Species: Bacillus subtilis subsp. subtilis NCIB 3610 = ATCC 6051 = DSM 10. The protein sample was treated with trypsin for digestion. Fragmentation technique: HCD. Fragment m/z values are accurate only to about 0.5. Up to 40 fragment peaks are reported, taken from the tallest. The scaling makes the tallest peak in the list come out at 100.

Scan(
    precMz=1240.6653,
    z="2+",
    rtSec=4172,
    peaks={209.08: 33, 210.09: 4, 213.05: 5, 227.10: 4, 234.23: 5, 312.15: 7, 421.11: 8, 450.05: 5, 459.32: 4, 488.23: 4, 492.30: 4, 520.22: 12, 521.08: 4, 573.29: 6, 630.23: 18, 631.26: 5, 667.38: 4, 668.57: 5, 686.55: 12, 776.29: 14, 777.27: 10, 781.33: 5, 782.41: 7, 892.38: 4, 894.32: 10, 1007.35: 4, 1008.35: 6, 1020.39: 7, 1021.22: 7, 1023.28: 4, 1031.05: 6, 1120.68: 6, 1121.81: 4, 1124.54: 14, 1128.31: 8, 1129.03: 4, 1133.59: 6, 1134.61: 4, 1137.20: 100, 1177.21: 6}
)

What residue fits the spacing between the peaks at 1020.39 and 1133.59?
Gap 113.20: leucine or isoleucine (L/I), residue mass 113.08.

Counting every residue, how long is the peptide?
The peptide has 22 residues.

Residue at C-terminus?
K, lysine.

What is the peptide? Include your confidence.
AHPDVFNILLQVLEDGRLTDSK - 99%

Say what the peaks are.
209.08 is b2, 234.23 is y2, 421.11 is b4, 450.05 is y4, 492.30 is a5, 520.22 is b5, 521.08 is b5+i, 667.38 is b6, 776.29 is y7, 781.33 is b7, 894.32 is b8, 1020.39 is y9, 1120.68 is b10, 1121.81 is b10+i, 1124.54 is b20^2, 1133.59 is y10, 1134.61 is y10+i

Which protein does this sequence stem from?
Negative regulator of genetic competence ClpC/MecB (clpC, P37571), residues 622 to 643.